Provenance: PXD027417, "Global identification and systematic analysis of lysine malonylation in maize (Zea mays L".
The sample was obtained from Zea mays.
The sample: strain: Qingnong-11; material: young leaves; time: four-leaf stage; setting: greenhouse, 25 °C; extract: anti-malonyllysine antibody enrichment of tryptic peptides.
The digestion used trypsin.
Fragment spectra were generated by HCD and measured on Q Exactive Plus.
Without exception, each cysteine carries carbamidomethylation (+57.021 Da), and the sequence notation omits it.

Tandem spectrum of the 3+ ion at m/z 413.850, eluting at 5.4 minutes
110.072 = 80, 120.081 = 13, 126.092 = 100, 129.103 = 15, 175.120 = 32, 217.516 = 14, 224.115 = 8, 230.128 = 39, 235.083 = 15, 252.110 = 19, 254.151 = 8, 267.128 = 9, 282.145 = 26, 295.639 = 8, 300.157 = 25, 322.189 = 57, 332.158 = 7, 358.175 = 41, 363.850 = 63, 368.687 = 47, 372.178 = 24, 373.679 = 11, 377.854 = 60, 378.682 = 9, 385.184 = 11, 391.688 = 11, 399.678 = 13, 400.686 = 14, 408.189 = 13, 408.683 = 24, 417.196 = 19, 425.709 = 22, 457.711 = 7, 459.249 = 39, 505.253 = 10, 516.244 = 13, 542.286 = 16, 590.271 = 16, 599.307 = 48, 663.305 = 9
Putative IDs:
#1 (pyro)-QK(mal)NHGM(ox)HFR: secure
PTMs: cyclisation to pyroglutamate on the N-terminus, malonylation on K2 and oxidation on M6
Formula: C52H74N18O16S
Calculated mass: 1238.5251 Da
Intensity explained: 45%
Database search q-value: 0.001
Precursor neutral mass: 1238.528 Da
Order not shown by the fragments: Q1-K2, G5-M6
Annotation:
ion	m/z
y1	175.120
y2	322.189
y3	459.249
y3^2	230.128
y5	663.305
y5^2	332.158
y6^2	400.686
y7^2	457.711
y4-CH4SO	542.286
y5-CH4SO	599.307
y5-CH4SO^2	300.157
y6-CH4SO^2	368.687
y7-CH4SO^2	425.709
imm. H	110.072
imm. F	120.081